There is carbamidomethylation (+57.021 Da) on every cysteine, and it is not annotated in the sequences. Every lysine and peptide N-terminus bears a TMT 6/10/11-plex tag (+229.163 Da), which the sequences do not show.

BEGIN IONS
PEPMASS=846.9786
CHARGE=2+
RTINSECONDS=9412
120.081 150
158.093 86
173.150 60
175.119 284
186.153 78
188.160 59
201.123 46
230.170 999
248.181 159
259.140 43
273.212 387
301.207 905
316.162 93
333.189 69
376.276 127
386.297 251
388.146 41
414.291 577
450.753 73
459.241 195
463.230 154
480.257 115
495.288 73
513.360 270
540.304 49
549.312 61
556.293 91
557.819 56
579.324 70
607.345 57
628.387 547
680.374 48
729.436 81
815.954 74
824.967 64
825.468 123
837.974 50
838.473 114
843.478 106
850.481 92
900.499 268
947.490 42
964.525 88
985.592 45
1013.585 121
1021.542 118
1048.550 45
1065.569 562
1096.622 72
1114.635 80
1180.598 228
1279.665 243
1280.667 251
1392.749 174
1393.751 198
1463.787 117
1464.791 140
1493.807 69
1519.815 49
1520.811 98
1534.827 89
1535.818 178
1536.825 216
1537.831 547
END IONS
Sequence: AIVDTNGITVFGTR, very strong, 99%
Error: +1.0 ppm; Bonds covered: 12 of 13; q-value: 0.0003; From protein: Collagen alpha-1(XI) chain (COL11A1, P12107); Residues: 196-209; Species: Homo sapiens; Observed mass: 1691.943 Da; Residues whose order the peaks leave open: G12-T13
Fragment assignments: 175.119: y(1); 333.189: y(3); 480.257: y(4); 579.324: y(5); 680.374: y(6); 850.481: y(8); 964.525: y(9); 1065.569: y(10); 1180.598: y(11); 1279.665: y(12); 1392.749: y(13); 301.207: b(1); 414.291: b(2); 513.360: b(3); 628.387: b(4); 729.436: b(5); 843.478: b(6); 900.499: b(7); 1013.585: b(8); 1114.635: b(9); 158.093: y(1)-NH3; 259.140: y(2)-NH3; 316.162: y(3)-NH3; 463.230: y(4)-NH3; 947.490: y(9)-NH3; 1048.550: y(10)-NH3; 825.468: b(6)-H2O; 1096.622: b(9)-H2O; 273.212: a(1); 386.297: a(2); 985.592: a(8); 837.974: p-H2O(2+); 838.473: p-NH3(2+); 201.123: int TV; 388.146: int DTNG; 120.081: immonium F; 230.170: intact tag; 1280.667: y(12) isotope; 1393.751: y(13) isotope

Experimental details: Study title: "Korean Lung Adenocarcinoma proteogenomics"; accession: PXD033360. Sample organism: Homo sapiens. Recorded for this sample: material: lung tissue; clinical group: never-smoker lung adenocarcinoma without EGFR or ALK alteration; extract: tryptic peptides, high-pH reversed-phase fraction, global proteome; fraction: 11. Peptides were generated by digestion with trypsin. Which instrument and fragmentation? Q Exactive and HCD.